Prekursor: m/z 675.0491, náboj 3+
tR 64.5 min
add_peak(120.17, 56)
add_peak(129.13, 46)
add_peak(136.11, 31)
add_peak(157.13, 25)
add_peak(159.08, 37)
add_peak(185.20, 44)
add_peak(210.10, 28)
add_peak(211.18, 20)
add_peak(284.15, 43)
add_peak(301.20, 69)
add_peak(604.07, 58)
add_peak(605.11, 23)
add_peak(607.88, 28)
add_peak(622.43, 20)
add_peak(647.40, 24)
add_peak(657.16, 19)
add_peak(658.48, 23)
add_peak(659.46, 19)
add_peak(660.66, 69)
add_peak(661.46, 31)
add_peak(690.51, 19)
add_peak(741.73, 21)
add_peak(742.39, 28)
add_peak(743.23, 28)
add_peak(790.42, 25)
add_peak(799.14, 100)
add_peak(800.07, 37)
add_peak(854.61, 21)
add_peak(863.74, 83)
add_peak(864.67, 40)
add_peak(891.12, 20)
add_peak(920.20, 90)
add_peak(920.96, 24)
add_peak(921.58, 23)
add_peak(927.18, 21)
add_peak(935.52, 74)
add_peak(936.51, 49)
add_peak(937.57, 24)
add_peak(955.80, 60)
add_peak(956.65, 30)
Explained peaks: 622.43 -> y5, 921.58 -> y8 +Q(+0.98)AV, 604.07 -> y11^2 +TAL, 660.66 -> y12^2 +I, 742.39 -> y13^2 +Y, 799.14 -> y14^2 +N, 863.74 -> y15^2 +E, 920.20 -> y16^2 +L, 955.80 -> y17^2 +A, 185.20 -> b2 +LA, 854.61 -> y15-18^2, 157.13 -> a2 or y1-18, 136.11 -> imm(Y)
Potential peptides: {"LALENYITALQ(+0.98)AVPPRPR": "95%"}
Mods: deamidation on Q11 | Calculated monoisotopic mass: 2022.1262 Da | Mass error: -0.4 ppm | Intensity explained: 43% | Organism: Homo sapiens | Order not shown by the fragments: T8-L10, Q11-V13, P14-R18

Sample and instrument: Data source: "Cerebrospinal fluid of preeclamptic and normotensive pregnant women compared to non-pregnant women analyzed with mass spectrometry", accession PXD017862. The origin of the sample is Homo sapiens. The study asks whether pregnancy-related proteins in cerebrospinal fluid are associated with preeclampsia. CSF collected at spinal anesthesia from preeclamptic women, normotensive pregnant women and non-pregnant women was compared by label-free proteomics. The sample: material: cerebrospinal fluid. Protein cleavage by trypsin. Tandem mass spectra were obtained on Orbitrap Fusion Lumos by means of HCD fragmentation. Fragment masses are of low resolution, good to about 0.5 m/z.